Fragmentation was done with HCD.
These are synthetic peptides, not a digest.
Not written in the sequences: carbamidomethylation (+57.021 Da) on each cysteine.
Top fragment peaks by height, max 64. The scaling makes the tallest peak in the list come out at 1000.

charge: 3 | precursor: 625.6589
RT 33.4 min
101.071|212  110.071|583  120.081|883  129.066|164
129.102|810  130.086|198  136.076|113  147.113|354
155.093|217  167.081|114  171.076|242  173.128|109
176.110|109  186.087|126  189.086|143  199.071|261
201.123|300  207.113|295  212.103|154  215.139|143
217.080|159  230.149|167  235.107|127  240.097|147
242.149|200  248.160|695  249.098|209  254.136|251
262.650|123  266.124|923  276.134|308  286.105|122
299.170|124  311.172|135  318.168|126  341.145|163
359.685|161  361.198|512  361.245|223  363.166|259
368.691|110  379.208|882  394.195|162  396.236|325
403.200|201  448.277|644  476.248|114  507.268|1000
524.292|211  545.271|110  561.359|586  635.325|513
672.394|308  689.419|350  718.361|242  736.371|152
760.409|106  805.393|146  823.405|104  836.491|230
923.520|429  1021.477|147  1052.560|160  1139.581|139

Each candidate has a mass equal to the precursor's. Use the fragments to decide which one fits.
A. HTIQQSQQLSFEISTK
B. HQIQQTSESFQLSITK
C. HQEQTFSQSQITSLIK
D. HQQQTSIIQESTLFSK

Answer: B

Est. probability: 0.99
Assignments: b4+ (507.27); b2+ (266.12); immonium F (120.08); b3+ (379.21); y1-H2O+ (129.10); y2+ (248.16); y4+ (448.28); y5+ (561.36); immonium H (110.07); b5+ (635.33); b3-H2O+ (361.20); y8+ (923.52); y1+ (147.11); y6+ (689.42); internal FQ (276.13); y6-NH3+ (672.39); internal LS (201.12); internal SF-CO (207.11); internal SE-H2O (199.07); internal SFQ (363.17); b4++ (254.14); b6-H2O+ (718.36); internal TS-H2O (171.08); y7+ (836.49); y3+ (361.25); immonium Q (101.07); b2-NH3+ (249.10); b7-H2O++ (403.20); internal QI (242.15); y1-NH3+ (130.09); y2-H2O+ (230.15); b6-H2O++ (359.69); y9+ (1052.56); internal SE (217.08); b6+ (736.37); b9-H2O+ (1021.48); b7-H2O+ (805.39); internal IT (215.14); internal TS (189.09); y10+ (1139.58); internal SF (235.11); b5++ (318.17); internal SFQL (476.25); b6++ (368.69); internal LS-CO (173.13); b7+ (823.41)